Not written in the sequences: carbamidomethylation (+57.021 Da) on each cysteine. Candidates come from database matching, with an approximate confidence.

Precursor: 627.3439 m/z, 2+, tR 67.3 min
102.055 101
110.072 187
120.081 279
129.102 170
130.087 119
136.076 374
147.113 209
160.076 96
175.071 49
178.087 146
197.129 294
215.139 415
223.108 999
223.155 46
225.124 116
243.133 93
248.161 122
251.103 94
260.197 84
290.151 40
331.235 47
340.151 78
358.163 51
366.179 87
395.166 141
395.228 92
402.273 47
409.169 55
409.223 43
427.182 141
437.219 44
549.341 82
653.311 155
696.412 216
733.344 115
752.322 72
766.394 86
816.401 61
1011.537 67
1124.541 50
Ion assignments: 147.113 -> y_1, 260.197 -> y_2, 331.235 -> y_3, 402.273 -> y_4, 549.341 -> y_5, 696.412 -> y_6, 243.133 -> b_2, 358.163 -> b_3, 129.102 -> y_1-18, 130.087 -> y_1-17, 225.124 -> b_2-18, 340.151 -> b_3-18, 427.182 -> b_4-18, 102.055 -> a_1, 215.139 -> a_2, 290.151 -> int FAA, 437.219 -> int FFAA, 120.081 -> F immonium
Best match: ELDSLFFAAIK 99%
Modifications: none
Molecular formula: C60H92N12O17
Bonds covered: 8 of 10
Observed mass: 1252.673 Da
Order not shown by the fragments: E1-L2, S4-L5

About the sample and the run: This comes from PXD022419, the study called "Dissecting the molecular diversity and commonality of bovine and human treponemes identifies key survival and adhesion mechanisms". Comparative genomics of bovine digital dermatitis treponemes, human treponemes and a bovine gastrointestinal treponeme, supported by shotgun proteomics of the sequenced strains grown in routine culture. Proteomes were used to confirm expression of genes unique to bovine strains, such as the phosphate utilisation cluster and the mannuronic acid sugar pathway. Sample details: organism: Treponema pedis; material: cell pellet. Enzyme used for proteolysis: trypsin. MS/MS acquired on Q Exactive.